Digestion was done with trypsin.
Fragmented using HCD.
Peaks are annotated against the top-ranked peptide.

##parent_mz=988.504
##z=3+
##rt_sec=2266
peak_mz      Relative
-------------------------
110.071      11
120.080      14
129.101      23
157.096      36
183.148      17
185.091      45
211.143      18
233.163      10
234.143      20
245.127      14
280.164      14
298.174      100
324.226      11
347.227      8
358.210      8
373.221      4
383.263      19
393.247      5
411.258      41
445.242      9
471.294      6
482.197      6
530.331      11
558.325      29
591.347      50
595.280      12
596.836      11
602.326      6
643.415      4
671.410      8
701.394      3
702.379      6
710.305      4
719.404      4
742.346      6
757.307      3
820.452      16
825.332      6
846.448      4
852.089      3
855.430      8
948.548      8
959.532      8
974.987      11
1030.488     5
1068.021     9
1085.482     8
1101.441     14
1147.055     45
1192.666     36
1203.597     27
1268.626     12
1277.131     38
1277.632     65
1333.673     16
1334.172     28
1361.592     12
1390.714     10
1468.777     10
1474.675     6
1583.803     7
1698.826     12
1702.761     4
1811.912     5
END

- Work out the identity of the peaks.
  234.14 y2 +SK
347.23 y3 +I
591.35 y5 +PF
719.40 y6 +Q
820.45 y7 +T
948.55 y8 +K
1192.67 y10 +PF
596.84 y10^2+
1468.78 y12 +FE
1583.80 y13 +D
1698.83 y14 +D
1811.91 y15 +I
974.99 y16^2+ +H
1068.02 y18^2+ +GE
1147.06 y20^2+ +GT
1203.60 y21^2+ +I
1277.13 y22^2+ +F
1333.67 y23^2+ +I
185.09 b2 +SP
298.17 b3 +I
411.26 b4 +I
558.33 b5 +F
671.41 b6 +I
129.10 y1-18
701.39 y6-18
702.38 y6-17
1268.63 y22-17^2+
280.16 b3-18
393.25 b4-18
157.10 a2
383.26 a4
530.33 a5
643.42 a6
183.15 int. PI-28
211.14 int. PI
245.13 int. PF
324.23 int. PII
358.21 int. PFI
373.22 int. PFK
445.24 int. PFIS
471.29 int. PIIF
602.33 int. PFKTQ
110.07 imm. H
120.08 imm. F
1277.63 y22^2+ M+1
1334.17 y23^2+ M+1

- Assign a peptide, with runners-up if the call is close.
  SPIIFIGTGEHIDDFEPFKTQPFISK (almost certain)

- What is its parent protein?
  Signal recognition particle subunit SRP54 (SRP54, P61011), residues 268 to 293.

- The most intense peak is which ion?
  It is b3 at m/z 298.174: the first 3 residues (SPI), charge 1+.

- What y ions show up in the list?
  y2, y3, y5, y6, y7, y8, y10, y12, y13, y14, y15, y16, y18, y20, y21, y22 and y23.